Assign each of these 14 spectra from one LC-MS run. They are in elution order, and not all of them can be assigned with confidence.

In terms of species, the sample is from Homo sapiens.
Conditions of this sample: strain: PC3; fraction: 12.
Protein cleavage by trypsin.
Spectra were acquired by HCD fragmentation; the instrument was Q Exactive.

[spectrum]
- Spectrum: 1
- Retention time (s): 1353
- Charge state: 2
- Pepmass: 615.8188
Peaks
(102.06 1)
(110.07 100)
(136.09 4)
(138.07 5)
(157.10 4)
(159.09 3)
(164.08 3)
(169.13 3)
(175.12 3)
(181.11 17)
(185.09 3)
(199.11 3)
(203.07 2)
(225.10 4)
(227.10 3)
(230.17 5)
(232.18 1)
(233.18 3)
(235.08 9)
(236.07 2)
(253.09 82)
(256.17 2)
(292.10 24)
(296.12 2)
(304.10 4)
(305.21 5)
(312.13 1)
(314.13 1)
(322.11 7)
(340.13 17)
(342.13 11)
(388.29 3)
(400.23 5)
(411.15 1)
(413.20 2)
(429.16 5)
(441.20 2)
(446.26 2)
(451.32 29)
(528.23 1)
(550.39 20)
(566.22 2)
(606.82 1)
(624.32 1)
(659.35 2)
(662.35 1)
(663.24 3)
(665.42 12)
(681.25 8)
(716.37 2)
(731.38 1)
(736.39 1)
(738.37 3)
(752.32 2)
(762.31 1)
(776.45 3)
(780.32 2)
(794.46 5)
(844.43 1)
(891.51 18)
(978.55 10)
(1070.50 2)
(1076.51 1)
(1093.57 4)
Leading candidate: HDSPEDVK[TMTpro]
Reliability: 0.99
Lower-ranked matches: none in contention
Explained intensity: 78%; Species: Homo sapiens; Precursor neutral mass: 1229.623 Da; Order not shown by the fragments: none
Explained peaks: 451.32 [y_1], 550.39 [y_2], 665.42 [y_3], 794.46 [y_4], 891.51 [y_5], 446.26 [y_5++], 978.55 [y_6], 1093.57 [y_7], 253.09 [b_2], 340.13 [b_3], 566.22 [b_5], 681.25 [b_6], 780.32 [b_7], 776.45 [y_4-H2O], 235.08 [b_2-H2O], 322.11 [b_3-H2O], 663.24 [b_6-H2O], 762.31 [b_7-H2O], 225.10 [a_2], 312.13 [a_3], 752.32 [a_7], 606.82 [parent-H2O++], 157.10 [internal-SP-CO], 185.09 [internal-SP], 199.11 [internal-PE-CO], 203.07 [internal-DS], 227.10 [internal-PE], 296.12 [internal-SPE-H2O], 314.13 [internal-SPE], 342.13 [internal-PED], 429.16 [internal-DSPE], 441.20 [internal-PEDV], 102.06 [Imm-E], 110.07 [Imm-H], 305.21 [tag ion]

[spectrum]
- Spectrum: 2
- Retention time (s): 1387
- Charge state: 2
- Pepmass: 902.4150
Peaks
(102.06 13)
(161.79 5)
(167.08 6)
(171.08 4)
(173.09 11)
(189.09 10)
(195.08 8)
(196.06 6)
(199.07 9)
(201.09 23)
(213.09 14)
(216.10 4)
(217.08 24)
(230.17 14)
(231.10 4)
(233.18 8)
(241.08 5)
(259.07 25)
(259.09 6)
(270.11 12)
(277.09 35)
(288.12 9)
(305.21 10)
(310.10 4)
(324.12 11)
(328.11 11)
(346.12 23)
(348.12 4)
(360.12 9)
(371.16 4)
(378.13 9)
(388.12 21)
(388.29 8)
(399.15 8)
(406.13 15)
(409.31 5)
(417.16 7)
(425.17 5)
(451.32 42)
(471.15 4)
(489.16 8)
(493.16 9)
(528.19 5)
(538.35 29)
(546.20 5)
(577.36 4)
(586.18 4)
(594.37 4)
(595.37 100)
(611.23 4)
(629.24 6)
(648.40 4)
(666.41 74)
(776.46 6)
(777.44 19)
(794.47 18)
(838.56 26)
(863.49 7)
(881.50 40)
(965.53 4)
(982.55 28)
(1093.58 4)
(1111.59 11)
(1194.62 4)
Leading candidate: AESEEM[Oxidation]ETSQAGSK[TMTpro]
Reliability: 0.99
Lower-ranked matches: none in contention
Explained intensity: 84%; Species: Homo sapiens; Precursor neutral mass: 1802.815 Da; Order not shown by the fragments: A1-E2
Explained peaks: 451.32 [y_1], 538.35 [y_2], 595.37 [y_3], 666.41 [y_4], 794.47 [y_5], 881.50 [y_6], 982.55 [y_7], 1111.59 [y_8], 201.09 [b_2], 288.12 [b_3], 417.16 [b_4], 546.20 [b_5], 577.36 [y_3-H2O], 648.40 [y_4-H2O], 776.46 [y_5-H2O], 777.44 [y_5-NH3], 863.49 [y_6-H2O], 965.53 [y_7-NH3], 1093.58 [y_8-H2O], 1194.62 [y_9-CH4SO], 270.11 [b_3-H2O], 399.15 [b_4-H2O], 528.19 [b_5-H2O], 629.24 [b_6-CH4SO], 173.09 [a_2], 171.08 [internal-TS-H2O], 189.09 [internal-TS], 199.07 [internal-ES-H2O], 213.09 [internal-ET-H2O], 216.10 [internal-SQ], 217.08 [internal-ES], 231.10 [internal-ET], 241.08 [internal-EE-H2O], 259.07 [internal-EM[Oxidation]-H2O], 259.09 [internal-EE], 277.09 [internal-EM[Oxidation]], 328.11 [internal-ESE-H2O], 346.12 [internal-ESE], 360.12 [internal-M[Oxidation]ET-H2O], 378.13 [internal-M[Oxidation]ET], 388.12 [internal-EEM[Oxidation]-H2O], 406.13 [internal-EEM[Oxidation]], 493.16 [internal-SEEM[Oxidation]], 102.06 [Imm-E], 305.21 [tag ion]

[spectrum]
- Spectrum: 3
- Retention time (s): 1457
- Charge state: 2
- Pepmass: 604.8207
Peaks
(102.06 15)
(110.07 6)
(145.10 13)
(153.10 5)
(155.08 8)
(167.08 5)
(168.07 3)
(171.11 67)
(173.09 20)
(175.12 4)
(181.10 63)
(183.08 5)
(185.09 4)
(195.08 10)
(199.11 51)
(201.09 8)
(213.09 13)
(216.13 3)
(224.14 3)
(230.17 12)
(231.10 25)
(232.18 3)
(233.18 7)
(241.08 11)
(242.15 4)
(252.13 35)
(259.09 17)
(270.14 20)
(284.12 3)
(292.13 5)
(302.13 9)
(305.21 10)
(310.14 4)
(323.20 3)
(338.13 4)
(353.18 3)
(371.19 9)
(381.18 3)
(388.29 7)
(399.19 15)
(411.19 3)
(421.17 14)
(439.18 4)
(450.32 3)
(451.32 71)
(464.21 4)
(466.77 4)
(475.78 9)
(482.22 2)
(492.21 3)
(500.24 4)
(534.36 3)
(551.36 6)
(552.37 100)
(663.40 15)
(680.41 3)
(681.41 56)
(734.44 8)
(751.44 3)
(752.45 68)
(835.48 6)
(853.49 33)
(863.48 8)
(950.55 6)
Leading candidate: EEPTAETK[TMTpro]
Reliability: 0.99
Lower-ranked matches: none in contention
Explained intensity: 83%; Species: Homo sapiens; Precursor neutral mass: 1207.627 Da; Order not shown by the fragments: none
Explained peaks: 451.32 [y_1], 552.37 [y_2], 681.41 [y_3], 752.45 [y_4], 853.49 [y_5], 950.55 [y_6], 475.78 [y_6++], 259.09 [b_2], 534.36 [y_2-H2O], 663.40 [y_3-H2O], 734.44 [y_4-H2O], 835.48 [y_5-H2O], 466.77 [y_6-H2O++], 241.08 [b_2-H2O], 338.13 [b_3-H2O], 439.18 [b_4-H2O], 102.06 [a_1], 231.10 [a_2], 145.10 [internal-TA-CO], 155.08 [internal-TA-H2O], 171.11 [internal-PT-CO], 173.09 [internal-TA], 181.10 [internal-PT-H2O], 183.08 [internal-AE-H2O], 199.11 [internal-PT], 201.09 [internal-AE], 252.13 [internal-PTA-H2O], 270.14 [internal-PTA], 284.12 [internal-TAE-H2O], 302.13 [internal-TAE], 399.19 [internal-EPTA], 500.24 [internal-PTAET], 305.21 [tag ion]

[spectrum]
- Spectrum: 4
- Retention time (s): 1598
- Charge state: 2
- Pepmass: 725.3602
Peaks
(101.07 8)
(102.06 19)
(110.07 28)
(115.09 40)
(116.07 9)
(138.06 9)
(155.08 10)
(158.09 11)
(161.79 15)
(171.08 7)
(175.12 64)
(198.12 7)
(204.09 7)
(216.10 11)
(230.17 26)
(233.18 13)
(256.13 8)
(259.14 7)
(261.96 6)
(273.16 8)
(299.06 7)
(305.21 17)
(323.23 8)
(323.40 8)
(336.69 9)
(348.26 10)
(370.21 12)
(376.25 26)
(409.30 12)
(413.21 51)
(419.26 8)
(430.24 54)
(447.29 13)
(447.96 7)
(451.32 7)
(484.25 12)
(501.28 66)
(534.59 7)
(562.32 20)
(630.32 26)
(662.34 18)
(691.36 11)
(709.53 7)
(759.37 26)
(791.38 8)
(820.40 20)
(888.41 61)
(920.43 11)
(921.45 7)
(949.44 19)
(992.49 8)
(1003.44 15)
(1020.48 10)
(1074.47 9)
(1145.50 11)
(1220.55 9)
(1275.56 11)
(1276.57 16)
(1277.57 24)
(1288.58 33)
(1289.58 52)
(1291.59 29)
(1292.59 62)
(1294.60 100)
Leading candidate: [TMTpro]-AADEEEAPGTR
Reliability: 0.99
Lower-ranked matches: none in contention
Explained intensity: 47%; Species: Homo sapiens; Precursor neutral mass: 1448.706 Da; Cleavage: one end was not made by the enzyme; Order not shown by the fragments: P8-T10
Explained peaks: 175.12 [y_1], 430.24 [y_4], 501.28 [y_5], 630.32 [y_6], 759.37 [y_7], 888.41 [y_8], 1003.44 [y_9], 1074.47 [y_10], 376.25 [b_1], 447.29 [b_2], 562.32 [b_3], 691.36 [b_4], 820.40 [b_5], 949.44 [b_6], 1020.48 [b_7], 158.09 [y_1-NH3], 259.14 [y_2-NH3], 413.21 [y_4-NH3], 484.25 [y_5-NH3], 348.26 [a_1], 921.45 [a_6], 992.49 [a_7], 155.08 [internal-PG], 256.13 [internal-PGT], 102.06 [Imm-E], 305.21 [tag ion]

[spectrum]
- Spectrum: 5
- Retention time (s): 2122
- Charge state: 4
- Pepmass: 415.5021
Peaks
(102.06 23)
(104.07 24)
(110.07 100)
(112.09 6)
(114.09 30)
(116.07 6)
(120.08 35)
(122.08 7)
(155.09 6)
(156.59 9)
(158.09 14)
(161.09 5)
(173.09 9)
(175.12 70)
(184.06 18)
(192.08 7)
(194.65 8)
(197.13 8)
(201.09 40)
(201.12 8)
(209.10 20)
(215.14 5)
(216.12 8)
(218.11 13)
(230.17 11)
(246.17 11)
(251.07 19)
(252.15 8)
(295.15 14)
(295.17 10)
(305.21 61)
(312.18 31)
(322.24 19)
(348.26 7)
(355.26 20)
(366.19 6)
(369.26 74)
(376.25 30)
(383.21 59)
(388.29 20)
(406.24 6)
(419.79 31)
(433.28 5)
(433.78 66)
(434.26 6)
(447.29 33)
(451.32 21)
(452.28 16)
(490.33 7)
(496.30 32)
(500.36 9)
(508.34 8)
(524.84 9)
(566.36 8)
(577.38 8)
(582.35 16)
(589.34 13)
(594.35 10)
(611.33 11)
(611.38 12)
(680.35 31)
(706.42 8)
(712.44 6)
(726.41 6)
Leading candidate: [TMTpro]-K[TMTpro]ELS[Dehydrated]DIAHR
Reliability: 0.85
Lower-ranked matches: none in contention
Explained intensity: 52%; Species: Homo sapiens; Precursor neutral mass: 1657.979 Da; Order not shown by the fragments: none
Explained peaks: 175.12 [y_1], 312.18 [y_2], 156.59 [y_2++], 383.21 [y_3], 496.30 [y_4], 680.35 [y_6], 369.26 [b_1++], 433.78 [b_2++], 490.33 [b_3++], 524.84 [b_4++], 582.35 [b_5++], 158.09 [y_1-NH3], 295.15 [y_2-NH3], 366.19 [y_3-NH3], 209.10 [internal-AH], 102.06 [Imm-E], 110.07 [Imm-H], 112.09 [Imm-R-NH3], 305.21 [tag ion]

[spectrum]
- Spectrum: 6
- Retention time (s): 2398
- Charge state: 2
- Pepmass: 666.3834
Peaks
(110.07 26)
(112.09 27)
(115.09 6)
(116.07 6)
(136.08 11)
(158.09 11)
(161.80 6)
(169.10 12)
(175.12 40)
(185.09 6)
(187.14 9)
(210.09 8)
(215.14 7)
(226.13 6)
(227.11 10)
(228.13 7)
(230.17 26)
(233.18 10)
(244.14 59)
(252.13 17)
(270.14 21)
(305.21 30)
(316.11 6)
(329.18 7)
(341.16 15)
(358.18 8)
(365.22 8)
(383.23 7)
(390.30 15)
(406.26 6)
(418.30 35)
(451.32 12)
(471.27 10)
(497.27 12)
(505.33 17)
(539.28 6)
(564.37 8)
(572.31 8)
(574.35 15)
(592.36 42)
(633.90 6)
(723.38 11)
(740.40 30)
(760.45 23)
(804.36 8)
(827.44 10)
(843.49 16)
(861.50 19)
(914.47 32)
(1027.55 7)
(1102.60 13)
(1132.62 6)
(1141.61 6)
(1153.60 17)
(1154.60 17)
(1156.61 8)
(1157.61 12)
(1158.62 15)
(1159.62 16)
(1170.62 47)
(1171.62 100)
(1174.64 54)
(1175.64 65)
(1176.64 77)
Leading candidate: [TMTpro]-LSSPATLNS[Dehydrated]R
Reliability: 0.90
Lower-ranked matches: none in contention
Explained intensity: 46%; Species: Sus scrofa; Precursor neutral mass: 1330.752 Da; Order not shown by the fragments: P4-A5
Explained peaks: 175.12 [y_1], 244.14 [y_2], 358.18 [y_3], 471.27 [y_4], 572.31 [y_5], 740.40 [y_7], 827.44 [y_8], 914.47 [y_9], 418.30 [b_1], 505.33 [b_2], 592.36 [b_3], 760.45 [b_5], 861.50 [b_6], 158.09 [y_1-NH3], 226.13 [y_2-H2O], 227.11 [y_2-NH3], 341.16 [y_3-NH3], 723.38 [y_7-NH3], 574.35 [b_3-H2O], 843.49 [b_6-H2O], 390.30 [a_1], 564.37 [a_3], 252.13 [internal-PAT-H2O], 270.14 [internal-PAT], 329.18 [internal-TLN], 383.23 [internal-PATL], 497.27 [internal-PATLN], 112.09 [Imm-R-NH3], 305.21 [tag ion]

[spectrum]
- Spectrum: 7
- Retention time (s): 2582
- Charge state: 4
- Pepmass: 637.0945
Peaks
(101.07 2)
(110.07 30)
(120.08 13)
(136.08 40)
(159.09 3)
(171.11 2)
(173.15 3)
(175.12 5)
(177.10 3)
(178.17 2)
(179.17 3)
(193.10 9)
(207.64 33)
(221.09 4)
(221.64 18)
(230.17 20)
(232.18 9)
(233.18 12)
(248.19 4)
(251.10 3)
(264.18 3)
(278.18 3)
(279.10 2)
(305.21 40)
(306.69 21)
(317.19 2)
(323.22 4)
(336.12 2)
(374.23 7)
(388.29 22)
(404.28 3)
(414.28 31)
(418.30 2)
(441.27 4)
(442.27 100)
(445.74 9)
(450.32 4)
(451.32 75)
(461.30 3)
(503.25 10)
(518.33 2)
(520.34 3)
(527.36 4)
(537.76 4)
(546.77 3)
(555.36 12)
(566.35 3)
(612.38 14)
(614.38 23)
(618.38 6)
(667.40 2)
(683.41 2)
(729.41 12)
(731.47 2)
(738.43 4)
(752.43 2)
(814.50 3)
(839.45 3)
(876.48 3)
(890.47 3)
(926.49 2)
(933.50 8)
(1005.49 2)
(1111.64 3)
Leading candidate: [TMTpro]-HIGYDDSSK[TMTpro]GFDYK[TMTpro] with an M+1 precursor
Reliability: 0.99
Lower-ranked matches: none in contention
Explained intensity: 74%; Species: Homo sapiens; Precursor neutral mass: 2544.349 Da (M+1 peak); Order not shown by the fragments: Y4-D5
Explained peaks: 451.32 [y_1], 614.38 [y_2], 729.41 [y_3], 876.48 [y_4], 933.50 [y_5], 683.41 [y_6++], 442.27 [b_1], 221.64 [b_1++], 555.36 [b_2], 278.18 [b_2++], 612.38 [b_3], 306.69 [b_3++], 890.47 [b_5], 445.74 [b_5++], 1005.49 [b_6], 503.25 [b_6++], 546.77 [b_7++], 537.76 [b_7-H2O++], 414.28 [a_1], 527.36 [a_2], 171.11 [internal-IG], 193.10 [internal-GY-CO], 221.09 [internal-GY], 251.10 [internal-YD-CO], 279.10 [internal-YD], 336.12 [internal-GYD], 520.34 [internal-SK[TMTpro]], 752.43 [internal-K[TMTpro]GFD], 110.07 [Imm-H], 120.08 [Imm-F], 136.08 [Imm-Y], 305.21 [tag ion]

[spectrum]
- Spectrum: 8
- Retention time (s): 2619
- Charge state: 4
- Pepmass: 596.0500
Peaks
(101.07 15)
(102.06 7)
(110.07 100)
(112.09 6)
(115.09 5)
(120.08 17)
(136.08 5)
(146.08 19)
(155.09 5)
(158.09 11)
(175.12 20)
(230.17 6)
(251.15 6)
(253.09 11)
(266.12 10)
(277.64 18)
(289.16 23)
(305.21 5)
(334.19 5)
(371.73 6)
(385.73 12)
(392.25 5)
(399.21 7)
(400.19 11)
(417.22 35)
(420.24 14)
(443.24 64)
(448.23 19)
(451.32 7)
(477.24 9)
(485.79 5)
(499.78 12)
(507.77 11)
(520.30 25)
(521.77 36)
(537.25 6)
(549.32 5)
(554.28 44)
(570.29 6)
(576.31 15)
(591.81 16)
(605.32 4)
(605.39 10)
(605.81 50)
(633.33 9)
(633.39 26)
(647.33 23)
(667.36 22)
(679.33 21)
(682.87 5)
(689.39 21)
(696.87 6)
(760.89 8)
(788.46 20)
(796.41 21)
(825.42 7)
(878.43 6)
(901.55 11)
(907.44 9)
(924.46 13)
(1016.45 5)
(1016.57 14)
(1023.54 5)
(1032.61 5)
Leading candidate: [TMTpro]-DGFRDFPAM[Oxidation]VQELHQGGR with an M+1 precursor
Reliability: 0.99
Lower-ranked matches: none in contention
Explained intensity: 58%; Species: Homo sapiens; Precursor neutral mass: 2380.171 Da (M+1 peak); Order not shown by the fragments: G2-D5
Explained peaks: 175.12 [y_1], 289.16 [y_3], 417.22 [y_4], 554.28 [y_5], 277.64 [y_5++], 667.36 [y_6], 334.19 [y_6++], 796.41 [y_7], 924.46 [y_8], 1023.54 [y_9], 420.24 [b_1], 448.23 [b_5++], 521.77 [b_6++], 570.29 [b_7++], 605.81 [b_8++], 679.33 [b_9++], 158.09 [y_1-NH3], 399.21 [y_4-H2O], 400.19 [y_4-NH3], 537.25 [y_5-NH3], 907.44 [y_8-NH3], 878.43 [b_5-NH3], 392.25 [a_1], 251.15 [internal-LH], 266.12 [internal-HQ], 101.07 [Imm-Q], 102.06 [Imm-E], 110.07 [Imm-H], 112.09 [Imm-R-NH3], 120.08 [Imm-F], 305.21 [tag ion]

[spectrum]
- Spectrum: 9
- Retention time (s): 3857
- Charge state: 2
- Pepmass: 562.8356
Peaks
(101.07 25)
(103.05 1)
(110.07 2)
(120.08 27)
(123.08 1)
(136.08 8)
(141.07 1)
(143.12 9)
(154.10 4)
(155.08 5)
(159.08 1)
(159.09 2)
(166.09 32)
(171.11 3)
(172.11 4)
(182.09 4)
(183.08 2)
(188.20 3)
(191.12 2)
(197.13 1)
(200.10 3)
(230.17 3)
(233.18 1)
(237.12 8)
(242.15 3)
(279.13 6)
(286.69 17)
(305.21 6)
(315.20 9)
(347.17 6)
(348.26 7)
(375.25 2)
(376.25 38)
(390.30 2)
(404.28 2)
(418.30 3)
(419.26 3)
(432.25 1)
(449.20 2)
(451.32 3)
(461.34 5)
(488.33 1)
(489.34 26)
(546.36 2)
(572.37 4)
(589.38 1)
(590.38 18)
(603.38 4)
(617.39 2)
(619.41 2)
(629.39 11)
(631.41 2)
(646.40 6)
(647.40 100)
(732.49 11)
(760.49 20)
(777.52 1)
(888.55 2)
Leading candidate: [TMTpro]-AITGIQAF
Reliability: 0.99
Lower-ranked matches: none in contention
Explained intensity: 77%; Species: Homo sapiens; Precursor neutral mass: 1123.657 Da; Cleavage: one end was not made by the enzyme; Order not shown by the fragments: none
Explained peaks: 166.09 [y_1], 237.12 [y_2], 376.25 [b_1], 489.34 [b_2], 590.38 [b_3], 647.40 [b_4], 760.49 [b_5], 888.55 [b_6], 347.17 [y_3-H2O], 572.37 [b_3-H2O], 629.39 [b_4-H2O], 348.26 [a_1], 461.34 [a_2], 619.41 [a_4], 732.49 [a_5], 141.07 [internal-TG-H2O], 143.12 [internal-GI-CO], 159.08 [internal-TG], 171.11 [internal-GI], 172.11 [internal-QA-CO], 200.10 [internal-QA], 242.15 [internal-IQ], 101.07 [Imm-Q], 120.08 [Imm-F], 305.21 [tag ion]

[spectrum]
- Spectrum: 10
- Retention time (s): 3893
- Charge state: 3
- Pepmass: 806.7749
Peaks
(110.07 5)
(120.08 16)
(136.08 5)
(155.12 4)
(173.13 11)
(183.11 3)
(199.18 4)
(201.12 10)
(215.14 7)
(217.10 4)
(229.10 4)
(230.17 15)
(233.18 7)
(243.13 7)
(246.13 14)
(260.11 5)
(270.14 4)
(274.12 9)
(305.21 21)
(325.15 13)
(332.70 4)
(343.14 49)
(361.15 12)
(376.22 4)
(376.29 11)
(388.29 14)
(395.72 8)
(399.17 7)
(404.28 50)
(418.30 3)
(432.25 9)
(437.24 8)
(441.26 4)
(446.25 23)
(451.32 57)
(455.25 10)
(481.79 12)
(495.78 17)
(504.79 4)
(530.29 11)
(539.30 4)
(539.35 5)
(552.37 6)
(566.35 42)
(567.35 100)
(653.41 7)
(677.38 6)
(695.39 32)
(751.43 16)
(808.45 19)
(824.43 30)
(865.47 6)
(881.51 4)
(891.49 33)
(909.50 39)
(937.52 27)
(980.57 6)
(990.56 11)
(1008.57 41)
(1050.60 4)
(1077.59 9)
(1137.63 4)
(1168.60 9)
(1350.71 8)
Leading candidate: [TMTpro]-VYPSGTVC[Carbamidomethyl]LSILEEDK[TMTpro]
Reliability: 0.99
Lower-ranked matches: none in contention
Explained intensity: 74%; Species: Homo sapiens; Precursor neutral mass: 2417.303 Da; Cleavage: one end was not made by the enzyme; Order not shown by the fragments: P3-S4
Explained peaks: 451.32 [y_1], 566.35 [y_2], 695.39 [y_3], 824.43 [y_4], 937.52 [y_5], 1050.60 [y_6], 1137.63 [y_7], 404.28 [b_1], 567.35 [b_2], 751.43 [b_4], 808.45 [b_5], 909.50 [b_6], 1008.57 [b_7], 1168.60 [b_8], 677.38 [y_3-H2O], 891.49 [b_6-H2O], 990.56 [b_7-H2O], 1350.71 [b_10-H2O], 376.29 [a_1], 539.35 [a_2], 881.51 [a_6], 980.57 [a_7], 173.13 [internal-TV-CO], 183.11 [internal-TV-H2O], 201.12 [internal-TV], 215.14 [internal-LE-CO], 243.13 [internal-LE], 246.13 [internal-C[Carbamidomethyl]L-CO], 260.11 [internal-VC[Carbamidomethyl]], 274.12 [internal-C[Carbamidomethyl]L], 343.14 [internal-TVC[Carbamidomethyl]-H2O], 361.15 [internal-TVC[Carbamidomethyl]], 136.08 [Imm-Y], 305.21 [tag ion]

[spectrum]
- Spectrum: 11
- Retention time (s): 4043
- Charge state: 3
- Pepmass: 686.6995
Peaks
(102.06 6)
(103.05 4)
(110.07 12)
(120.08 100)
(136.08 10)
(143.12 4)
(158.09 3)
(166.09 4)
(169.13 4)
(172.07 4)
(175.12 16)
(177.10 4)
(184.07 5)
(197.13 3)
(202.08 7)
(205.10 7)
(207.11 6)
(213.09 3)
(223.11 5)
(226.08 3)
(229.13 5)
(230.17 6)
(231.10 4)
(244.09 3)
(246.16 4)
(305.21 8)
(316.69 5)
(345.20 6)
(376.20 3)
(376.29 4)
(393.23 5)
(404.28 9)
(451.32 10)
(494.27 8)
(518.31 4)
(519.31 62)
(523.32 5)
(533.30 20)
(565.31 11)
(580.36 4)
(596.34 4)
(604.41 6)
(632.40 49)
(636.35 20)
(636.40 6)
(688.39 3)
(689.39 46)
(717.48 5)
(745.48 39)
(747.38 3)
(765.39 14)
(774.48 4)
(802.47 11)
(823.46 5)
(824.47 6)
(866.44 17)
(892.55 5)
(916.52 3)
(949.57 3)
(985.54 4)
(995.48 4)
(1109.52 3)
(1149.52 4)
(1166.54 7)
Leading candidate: [TMTpro]-VDILFGNETEAATFAR
Reliability: 0.99
Lower-ranked matches: none in contention
Explained intensity: 66%; Species: Homo sapiens; Precursor neutral mass: 2057.077 Da; Cleavage: one end was not made by the enzyme; Order not shown by the fragments: none
Explained peaks: 175.12 [y_1], 246.16 [y_2], 393.23 [y_3], 494.27 [y_4], 565.31 [y_5], 636.35 [y_6], 765.39 [y_7], 866.44 [y_8], 995.48 [y_9], 1109.52 [y_10], 1166.54 [y_11], 404.28 [b_1], 519.31 [b_2], 632.40 [b_3], 745.48 [b_4], 892.55 [b_5], 949.57 [b_6], 158.09 [y_1-NH3], 229.13 [y_2-NH3], 376.20 [y_3-NH3], 747.38 [y_7-H2O], 1149.52 [y_11-NH3], 376.29 [a_1], 717.48 [a_4], 172.07 [internal-GN], 177.10 [internal-FG-CO], 205.10 [internal-FG], 213.09 [internal-ET-H2O], 226.08 [internal-NE-H2O], 231.10 [internal-ET], 244.09 [internal-NE], 102.06 [Imm-E], 120.08 [Imm-F], 305.21 [tag ion]

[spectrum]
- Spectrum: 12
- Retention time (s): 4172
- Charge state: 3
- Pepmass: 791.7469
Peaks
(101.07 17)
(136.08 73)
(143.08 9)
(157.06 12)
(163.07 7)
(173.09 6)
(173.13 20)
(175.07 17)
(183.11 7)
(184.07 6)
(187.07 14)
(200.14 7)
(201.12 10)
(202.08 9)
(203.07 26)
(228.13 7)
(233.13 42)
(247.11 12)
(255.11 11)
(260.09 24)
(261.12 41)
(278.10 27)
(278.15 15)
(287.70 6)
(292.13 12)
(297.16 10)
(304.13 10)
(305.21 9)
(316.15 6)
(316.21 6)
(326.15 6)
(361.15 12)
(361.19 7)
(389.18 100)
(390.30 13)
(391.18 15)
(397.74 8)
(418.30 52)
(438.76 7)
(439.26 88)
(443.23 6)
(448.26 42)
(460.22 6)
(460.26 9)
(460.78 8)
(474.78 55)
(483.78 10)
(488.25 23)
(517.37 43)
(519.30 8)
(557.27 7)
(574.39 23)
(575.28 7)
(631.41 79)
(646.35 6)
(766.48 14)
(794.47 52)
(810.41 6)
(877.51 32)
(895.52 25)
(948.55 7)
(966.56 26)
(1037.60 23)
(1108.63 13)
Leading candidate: unknown
Precursor neutral mass: 2372.219 Da

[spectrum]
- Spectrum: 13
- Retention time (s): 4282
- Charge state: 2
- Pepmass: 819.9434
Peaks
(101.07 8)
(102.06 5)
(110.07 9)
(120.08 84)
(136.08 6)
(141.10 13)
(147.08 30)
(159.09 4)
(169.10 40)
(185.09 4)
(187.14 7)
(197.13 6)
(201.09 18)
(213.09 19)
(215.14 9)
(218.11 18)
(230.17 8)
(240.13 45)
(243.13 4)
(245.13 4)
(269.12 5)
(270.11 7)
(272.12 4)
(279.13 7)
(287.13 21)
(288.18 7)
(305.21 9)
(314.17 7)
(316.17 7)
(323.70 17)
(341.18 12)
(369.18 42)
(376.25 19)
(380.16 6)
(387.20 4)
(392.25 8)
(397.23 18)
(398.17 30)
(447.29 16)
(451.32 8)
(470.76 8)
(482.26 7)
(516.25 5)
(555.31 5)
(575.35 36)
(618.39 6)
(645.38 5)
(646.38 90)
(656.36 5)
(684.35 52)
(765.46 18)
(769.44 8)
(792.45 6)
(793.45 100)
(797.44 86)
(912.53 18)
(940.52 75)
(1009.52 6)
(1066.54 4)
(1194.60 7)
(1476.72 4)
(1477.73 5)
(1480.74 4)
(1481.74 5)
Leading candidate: [TMTpro]-AAQAFFPAAELAQ
Reliability: 0.99
Lower-ranked matches: none in contention
Explained intensity: 63%; Species: Homo sapiens; Precursor neutral mass: 1637.872 Da; Cleavage: one end was not made by the enzyme; Order not shown by the fragments: P7-L11
Explained peaks: 147.08 [y_1], 218.11 [y_2], 376.25 [b_1], 447.29 [b_2], 575.35 [b_3], 646.38 [b_4], 793.45 [b_5], 940.52 [b_6], 201.09 [y_2-NH3], 314.17 [y_3-NH3], 618.39 [a_4], 765.46 [a_5], 912.53 [a_6], 141.10 [internal-PA-CO], 169.10 [internal-PA], 215.14 [internal-EL-CO], 240.13 [internal-PAA], 243.13 [internal-EL], 245.13 [internal-FP], 272.12 [internal-AAE], 316.17 [internal-FPA], 369.18 [internal-PAAE], 387.20 [internal-FPAA], 482.26 [internal-PAAEL], 101.07 [Imm-Q], 102.06 [Imm-E], 120.08 [Imm-F], 305.21 [tag ion]

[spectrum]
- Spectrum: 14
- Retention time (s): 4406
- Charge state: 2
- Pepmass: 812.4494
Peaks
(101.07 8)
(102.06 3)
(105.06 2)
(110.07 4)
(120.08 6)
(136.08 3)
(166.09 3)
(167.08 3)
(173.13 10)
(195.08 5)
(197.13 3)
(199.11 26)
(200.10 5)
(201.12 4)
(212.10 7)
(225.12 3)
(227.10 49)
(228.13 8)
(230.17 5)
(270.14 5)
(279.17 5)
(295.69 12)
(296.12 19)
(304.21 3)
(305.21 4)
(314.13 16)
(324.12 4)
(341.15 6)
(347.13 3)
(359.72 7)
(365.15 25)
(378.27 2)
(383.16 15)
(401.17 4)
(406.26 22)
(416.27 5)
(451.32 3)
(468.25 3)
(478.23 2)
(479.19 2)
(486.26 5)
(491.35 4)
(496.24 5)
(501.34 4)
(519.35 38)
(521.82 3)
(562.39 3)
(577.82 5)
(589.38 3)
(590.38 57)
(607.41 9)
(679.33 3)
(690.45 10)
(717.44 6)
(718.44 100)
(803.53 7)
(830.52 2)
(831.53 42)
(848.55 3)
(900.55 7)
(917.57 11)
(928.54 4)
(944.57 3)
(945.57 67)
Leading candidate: [TMTpro]-TLAQLNPESSLF
Reliability: 0.99
Lower-ranked matches: none in contention
Explained intensity: 77%; Species: Homo sapiens; Precursor neutral mass: 1622.884 Da; Cleavage: one end was not made by the enzyme; Order not shown by the fragments: P7-S10
Explained peaks: 166.09 [y_1], 279.17 [y_2], 679.33 [y_6], 406.26 [b_1], 519.35 [b_2], 590.38 [b_3], 718.44 [b_4], 831.53 [b_5], 945.57 [b_6], 501.34 [b_2-H2O], 928.54 [b_6-NH3], 378.27 [a_1], 491.35 [a_2], 562.39 [a_3], 690.45 [a_4], 803.53 [a_5], 917.57 [a_6], 173.13 [internal-SL-CO], 199.11 [internal-PE-CO], 200.10 [internal-AQ], 201.12 [internal-SL], 212.10 [internal-NP], 227.10 [internal-PE], 228.13 [internal-LN], 296.12 [internal-PES-H2O], 314.13 [internal-PES], 341.15 [internal-NPE], 401.17 [internal-PESS], 101.07 [Imm-Q], 102.06 [Imm-E], 120.08 [Imm-F], 305.21 [tag ion]